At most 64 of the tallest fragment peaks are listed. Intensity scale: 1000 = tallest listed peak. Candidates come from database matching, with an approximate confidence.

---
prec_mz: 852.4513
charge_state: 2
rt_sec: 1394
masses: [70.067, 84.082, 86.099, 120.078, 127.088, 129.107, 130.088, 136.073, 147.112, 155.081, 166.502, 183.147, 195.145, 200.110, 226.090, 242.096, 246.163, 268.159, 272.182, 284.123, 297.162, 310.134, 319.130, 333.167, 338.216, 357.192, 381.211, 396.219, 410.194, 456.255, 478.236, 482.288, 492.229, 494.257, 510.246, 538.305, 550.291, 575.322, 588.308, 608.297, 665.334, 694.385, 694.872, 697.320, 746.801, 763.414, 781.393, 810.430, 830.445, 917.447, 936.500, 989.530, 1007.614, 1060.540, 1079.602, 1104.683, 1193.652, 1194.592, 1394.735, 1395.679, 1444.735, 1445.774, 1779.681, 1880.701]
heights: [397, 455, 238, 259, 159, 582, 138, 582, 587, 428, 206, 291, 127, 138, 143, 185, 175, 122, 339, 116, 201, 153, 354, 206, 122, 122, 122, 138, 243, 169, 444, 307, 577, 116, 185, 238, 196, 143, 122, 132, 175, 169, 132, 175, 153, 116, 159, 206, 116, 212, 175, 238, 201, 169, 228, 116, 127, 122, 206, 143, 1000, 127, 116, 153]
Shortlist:
  KMGPPDAILGLTEAYK | near certain
Formula: C77H126N18O23S
Monoisotopic mass: 1702.8964 Da
Error: -4.9 ppm
Bonds covered: 10 of 15
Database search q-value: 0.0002
Order taken from the database: K1-M2, D6-A7, G10-T12
Annotation:
- y1, 147.112
- y3, 381.211
- y4, 510.246
- y7, 781.393
- y9, 1007.614
- y11, 1193.652
- y13++, 694.385
- y14, 1444.735
- b7, 697.320
- b8, 810.430
- b14, 1394.735
- y1-NH3, 130.088
- y4-H2O, 492.229
- y7-H2O, 763.414
- y9-H2O, 989.530
- y11-H2O++, 588.308
- b4-H2O, 396.219
- b5-NH3, 494.257
- b6-H2O, 608.297
- b11-H2O++, 538.305
- internal GP-CO, 127.088
- internal GP, 155.081
- internal PDA, 284.123
- internal PPD, 310.134
- immonium P, 70.067
- immonium K-NH3, 84.082
- immonium L/I, 86.099
- immonium Y, 136.073

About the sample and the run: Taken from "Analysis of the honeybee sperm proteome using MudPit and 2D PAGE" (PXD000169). The biological source of the sample is Apis mellifera. Sample details: material: sperm; time: adult male, 2-3 weeks after emergence; method: MudPIT, strong cation exchange then C18, Agilent QTOF. Protease used: trypsin.